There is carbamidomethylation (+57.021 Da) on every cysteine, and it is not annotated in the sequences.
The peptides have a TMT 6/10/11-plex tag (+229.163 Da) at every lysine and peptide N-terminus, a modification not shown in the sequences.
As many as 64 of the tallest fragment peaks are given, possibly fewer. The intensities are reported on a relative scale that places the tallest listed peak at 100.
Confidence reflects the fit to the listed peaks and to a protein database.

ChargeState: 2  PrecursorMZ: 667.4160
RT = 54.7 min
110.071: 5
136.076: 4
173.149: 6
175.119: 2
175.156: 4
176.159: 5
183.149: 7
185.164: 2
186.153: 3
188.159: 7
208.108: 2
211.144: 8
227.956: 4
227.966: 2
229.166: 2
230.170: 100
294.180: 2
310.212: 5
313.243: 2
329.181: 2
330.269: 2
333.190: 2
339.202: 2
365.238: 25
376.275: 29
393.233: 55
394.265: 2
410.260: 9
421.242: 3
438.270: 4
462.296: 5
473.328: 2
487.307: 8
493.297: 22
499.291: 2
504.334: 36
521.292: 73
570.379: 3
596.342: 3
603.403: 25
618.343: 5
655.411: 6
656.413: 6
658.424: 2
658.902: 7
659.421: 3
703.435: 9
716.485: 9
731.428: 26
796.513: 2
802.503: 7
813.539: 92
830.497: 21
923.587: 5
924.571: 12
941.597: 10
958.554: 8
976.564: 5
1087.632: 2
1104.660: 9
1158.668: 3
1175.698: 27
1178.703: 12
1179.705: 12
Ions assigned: 376.275 is y1; 504.334 is y2; 603.403 is y3; 716.485 is y4; 813.539 is y5; 941.597 is y6; 393.233 is b1; 521.292 is b2; 618.343 is b3; 731.428 is b4; 830.497 is b5; 958.554 is b6; 487.307 is y2-NH3; 796.513 is y5-NH3; 924.571 is y6-NH3; 365.238 is a1; 493.297 is a2; 703.435 is a4; 802.503 is a5; 658.902 is parent-NH3++; 183.149 is int PL-CO; 211.144 is int PL; 310.212 is int PLV; 339.202 is int QPL; 438.270 is int QPLV; 136.076 is imm(Y); 230.170 is intact tag
Best match: YQPLVQK 99%
Modifications: only the fixed ones
Chemical formula: C57[13C]8H106N12[15N]2O15
Theoretical neutral mass: 1332.8171 Da
Error: +0.2 ppm
Share of listed intensity explained: 78%
Protein: Probable transaldolase (Taldo, Q9W1G0)
Location: 58-64
Protein's organism: Drosophila melanogaster
Order taken from the database: none

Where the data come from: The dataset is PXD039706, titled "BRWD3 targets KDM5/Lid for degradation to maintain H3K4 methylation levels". Organism(s): Drosophila melanogaster. Sample details: material: embryos; time: 18-24 h after egg laying; extract: anti-HA immunoprecipitation; mixed conditions: BRWD3-HA IP and Oregon-R control IP, 3 replicates each. Proteins were digested with trypsin. Data were collected with HCD fragmentation on Orbitrap Fusion.